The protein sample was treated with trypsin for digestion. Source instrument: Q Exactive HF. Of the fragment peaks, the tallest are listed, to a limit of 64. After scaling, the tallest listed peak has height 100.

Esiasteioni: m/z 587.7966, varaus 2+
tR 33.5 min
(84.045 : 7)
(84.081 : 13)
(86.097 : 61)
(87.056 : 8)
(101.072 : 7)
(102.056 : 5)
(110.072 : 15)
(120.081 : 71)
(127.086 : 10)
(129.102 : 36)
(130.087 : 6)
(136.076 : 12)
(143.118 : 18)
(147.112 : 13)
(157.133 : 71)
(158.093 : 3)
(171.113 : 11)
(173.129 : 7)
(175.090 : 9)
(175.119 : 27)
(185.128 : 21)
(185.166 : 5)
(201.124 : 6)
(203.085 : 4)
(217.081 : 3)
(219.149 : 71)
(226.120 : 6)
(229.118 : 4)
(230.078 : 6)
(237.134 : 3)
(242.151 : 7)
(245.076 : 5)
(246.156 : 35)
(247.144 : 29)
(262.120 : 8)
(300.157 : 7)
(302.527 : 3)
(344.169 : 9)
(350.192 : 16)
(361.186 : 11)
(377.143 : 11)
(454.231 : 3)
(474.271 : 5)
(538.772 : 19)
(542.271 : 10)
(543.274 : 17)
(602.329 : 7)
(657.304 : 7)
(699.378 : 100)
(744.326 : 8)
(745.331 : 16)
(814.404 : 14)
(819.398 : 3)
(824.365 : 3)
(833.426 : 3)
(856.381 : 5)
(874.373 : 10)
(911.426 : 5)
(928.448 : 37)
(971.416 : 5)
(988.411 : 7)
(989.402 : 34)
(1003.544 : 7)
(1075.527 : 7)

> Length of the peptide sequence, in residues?
Length: 10 residues.

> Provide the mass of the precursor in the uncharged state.
Neutral mass = 2 × (m/z − 1.00728) = 1173.579 Da.

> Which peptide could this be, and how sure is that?
1. VFNDPQLDAR, probability 99%

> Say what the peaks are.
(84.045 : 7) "Q-NH3 immonium"
(84.081 : 13) "?"
(86.097 : 61) "L/I immonium"
(87.056 : 8) "N immonium"
(101.072 : 7) "Q immonium"
(102.056 : 5) "?"
(110.072 : 15) "?"
(120.081 : 71) "F immonium"
(127.086 : 10) "?"
(129.102 : 36) "?"
(130.087 : 6) "?"
(136.076 : 12) "?"
(143.118 : 18) "?"
(147.112 : 13) "?"
(157.133 : 71) "?"
(158.093 : 3) "y1-NH3"
(171.113 : 11) "?"
(173.129 : 7) "?"
(175.090 : 9) "?"
(175.119 : 27) "y1"
(185.128 : 21) "?"
(185.166 : 5) "?"
(201.124 : 6) "internal LD-CO"
(203.085 : 4) "?"
(217.081 : 3) "?"
(219.149 : 71) "a2"
(226.120 : 6) "internal PQ"
(229.118 : 4) "internal LD"
(230.078 : 6) "internal ND"
(237.134 : 3) "?"
(242.151 : 7) "internal QL"
(245.076 : 5) "?"
(246.156 : 35) "y2"
(247.144 : 29) "b2"
(262.120 : 8) "internal FN"
(300.157 : 7) "internal LDA"
(302.527 : 3) "?"
(344.169 : 9) "?"
(350.192 : 16) "y6++"
(361.186 : 11) "b3"
(377.143 : 11) "internal FND"
(454.231 : 3) "internal DPQL"
(474.271 : 5) "y4"
(538.772 : 19) "?"
(542.271 : 10) "?"
(543.274 : 17) "?"
(602.329 : 7) "y5"
(657.304 : 7) "?"
(699.378 : 100) "y6"
(744.326 : 8) "?"
(745.331 : 16) "?"
(814.404 : 14) "b7"
(819.398 : 3) "?"
(824.365 : 3) "?"
(833.426 : 3) "?"
(856.381 : 5) "?"
(874.373 : 10) "?"
(911.426 : 5) "b8-H2O"
(928.448 : 37) "y8"
(971.416 : 5) "?"
(988.411 : 7) "?"
(989.402 : 34) "?"
(1003.544 : 7) "?"
(1075.527 : 7) "y9"